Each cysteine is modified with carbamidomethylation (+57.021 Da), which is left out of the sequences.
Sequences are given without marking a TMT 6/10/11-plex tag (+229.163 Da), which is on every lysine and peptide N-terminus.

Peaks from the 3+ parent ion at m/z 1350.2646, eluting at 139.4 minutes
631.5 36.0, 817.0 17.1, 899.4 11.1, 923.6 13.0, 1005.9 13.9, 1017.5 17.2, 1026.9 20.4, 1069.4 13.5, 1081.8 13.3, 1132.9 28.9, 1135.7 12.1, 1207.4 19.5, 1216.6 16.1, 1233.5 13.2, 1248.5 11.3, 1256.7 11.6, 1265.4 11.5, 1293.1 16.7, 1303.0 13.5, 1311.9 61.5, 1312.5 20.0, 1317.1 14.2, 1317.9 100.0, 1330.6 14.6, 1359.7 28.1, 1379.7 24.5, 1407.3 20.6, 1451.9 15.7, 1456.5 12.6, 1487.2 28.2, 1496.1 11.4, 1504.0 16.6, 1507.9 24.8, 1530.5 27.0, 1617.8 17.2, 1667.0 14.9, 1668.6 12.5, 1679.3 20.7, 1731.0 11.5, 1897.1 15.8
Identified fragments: 1897.1: y15, 1026.9: y16++ +R, 1216.6: y19++ +S(+79.97)PD, 1496.1: y25++, 1617.8: b14 or y27++, 1317.9: p-H3PO4+++
Assignment: GPSSQEDESGGLEDS(+79.97)PDRGACSTPEMPQFESVK
Conf.: low
Other possibilities: GPSSQEDESGGLEDSPDRGACSTPEMPQFES(+79.97)VK - very low
Too few site-determining ions to place the modification firmly.
Measured neutral mass: 4047.772 Da

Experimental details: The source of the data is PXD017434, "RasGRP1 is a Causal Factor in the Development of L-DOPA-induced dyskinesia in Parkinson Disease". Material from Mus musculus was analysed. Sample conditions: material: striatum; treatment: L-DOPA; extract: phosphopeptide enrichment (Fe-NTA). Cleaved with trypsin. MS2 spectra: CID, acquired on Orbitrap Fusion. Fragment masses are of low resolution, good to about 0.5 m/z.